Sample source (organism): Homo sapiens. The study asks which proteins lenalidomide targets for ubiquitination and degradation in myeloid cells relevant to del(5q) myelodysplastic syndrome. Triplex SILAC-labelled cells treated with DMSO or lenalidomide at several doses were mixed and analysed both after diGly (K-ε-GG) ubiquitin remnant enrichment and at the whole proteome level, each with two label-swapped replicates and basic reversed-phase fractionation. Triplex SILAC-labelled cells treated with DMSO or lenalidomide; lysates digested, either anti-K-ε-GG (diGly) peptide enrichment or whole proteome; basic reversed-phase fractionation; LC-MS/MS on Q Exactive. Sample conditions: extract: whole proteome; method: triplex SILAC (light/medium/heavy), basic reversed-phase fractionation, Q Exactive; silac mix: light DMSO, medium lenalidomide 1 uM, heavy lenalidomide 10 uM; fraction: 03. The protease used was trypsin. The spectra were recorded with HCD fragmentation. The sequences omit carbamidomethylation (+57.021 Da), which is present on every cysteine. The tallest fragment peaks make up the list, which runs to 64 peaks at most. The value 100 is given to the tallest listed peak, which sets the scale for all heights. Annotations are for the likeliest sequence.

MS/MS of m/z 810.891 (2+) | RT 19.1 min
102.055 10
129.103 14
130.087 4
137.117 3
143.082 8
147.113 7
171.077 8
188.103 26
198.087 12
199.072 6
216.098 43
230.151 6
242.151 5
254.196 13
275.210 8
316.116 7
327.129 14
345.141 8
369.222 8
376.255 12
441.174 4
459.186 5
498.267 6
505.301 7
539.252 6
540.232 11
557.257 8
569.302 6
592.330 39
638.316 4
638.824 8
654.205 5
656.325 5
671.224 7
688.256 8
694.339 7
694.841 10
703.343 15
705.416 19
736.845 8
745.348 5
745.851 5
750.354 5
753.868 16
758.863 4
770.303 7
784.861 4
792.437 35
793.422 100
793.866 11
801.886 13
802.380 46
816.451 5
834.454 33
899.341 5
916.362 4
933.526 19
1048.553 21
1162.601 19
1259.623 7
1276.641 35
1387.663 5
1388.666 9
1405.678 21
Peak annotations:
| m/z | ion |
|---|---|
| 147.113 | y1 +K |
| 275.210 | y2 +K |
| 376.255 | y3 +T |
| 505.301 | y4 +E |
| 592.330 | y5 +S |
| 705.416 | y6 +I |
| 834.454 | y7 +E |
| 933.526 | y8 +V |
| 1048.553 | y9 +D |
| 1162.601 | y10 +N |
| 1276.641 | y11 +N |
| 638.824 | y11++ |
| 1405.678 | y12 +E |
| 703.343 | y12++ |
| 753.868 | y13++ +T |
| 216.098 | b2 +NT |
| 345.141 | b3 +E |
| 459.186 | b4 +N |
| 688.256 | b6 +ND |
| 916.362 | b8 +VE |
| 129.103 | y1-H2O |
| 130.087 | y1-NH3 |
| 816.451 | y7-H2O |
| 1259.623 | y11-NH3 |
| 1387.663 | y12-H2O |
| 1388.666 | y12-NH3 |
| 694.339 | y12-H2O++ |
| 745.348 | y13-NH3++ |
| 198.087 | b2-H2O |
| 199.072 | b2-NH3 |
| 327.129 | b3-H2O |
| 441.174 | b4-H2O |
| 671.224 | b6-NH3 |
| 770.303 | b7-NH3 |
| 899.341 | b8-NH3 |
| 188.103 | a2 |
| 801.886 | parent-H2O++ |
| 802.380 | parent-NH3++ |
| 230.151 | TK internal |
| 102.055 | imm(E) |
| 694.841 | y12-H2O++ 13C |
| 745.851 | y13-NH3++ 13C |
Ranked matches:
#1 NTENNDVEISETKK | near certain
Chemical formula: C65H109N19O29 | Calculated mass: 1619.7639 Da | Source protein: Telomere-associated protein RIF1 (RIF1, Q5UIP0) | Precursor neutral mass: 1619.767 Da | Order not fixed by the main ion series: none